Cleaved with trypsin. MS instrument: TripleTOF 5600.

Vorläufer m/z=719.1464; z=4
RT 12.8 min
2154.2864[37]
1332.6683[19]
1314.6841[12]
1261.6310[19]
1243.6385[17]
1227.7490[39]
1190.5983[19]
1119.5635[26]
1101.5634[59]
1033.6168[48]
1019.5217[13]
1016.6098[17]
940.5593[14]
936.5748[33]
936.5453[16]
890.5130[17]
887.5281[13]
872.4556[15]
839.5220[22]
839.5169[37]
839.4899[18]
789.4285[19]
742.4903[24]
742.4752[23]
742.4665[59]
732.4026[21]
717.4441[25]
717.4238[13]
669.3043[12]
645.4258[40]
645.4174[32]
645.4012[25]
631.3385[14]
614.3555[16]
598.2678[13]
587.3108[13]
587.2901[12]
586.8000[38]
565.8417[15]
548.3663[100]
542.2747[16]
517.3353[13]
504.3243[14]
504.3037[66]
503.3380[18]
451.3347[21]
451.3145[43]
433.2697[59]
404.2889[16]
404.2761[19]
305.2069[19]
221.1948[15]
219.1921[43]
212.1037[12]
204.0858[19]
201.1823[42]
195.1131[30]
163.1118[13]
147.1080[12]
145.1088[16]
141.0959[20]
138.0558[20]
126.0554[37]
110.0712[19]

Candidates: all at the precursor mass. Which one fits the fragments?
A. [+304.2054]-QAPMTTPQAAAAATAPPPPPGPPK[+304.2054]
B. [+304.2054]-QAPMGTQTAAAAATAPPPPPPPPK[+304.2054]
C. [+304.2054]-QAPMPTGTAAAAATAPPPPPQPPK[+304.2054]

B

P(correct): 0.99
Assignments: 548.3663 (y2); 504.3037 (b2); 433.2697 (b1); 1101.5634 (b8-H2O); 1033.6168 (y7); 451.3145 (y1); 645.4258 (y3); 1227.7490 (y9); 936.5748 (y6); 195.1131 (int. PP); 1119.5635 (b8); 742.4752 (y4); 839.5220 (y5); 732.4026 (b4); 1190.5983 (b9); 1332.6683 (b11); 789.4285 (b5); 1261.6310 (b10); 1243.6385 (b10-H2O); 1016.6098 (y7-NH3); 565.8417 (y8++); 872.4556 (b6-H2O); 1314.6841 (b11-H2O)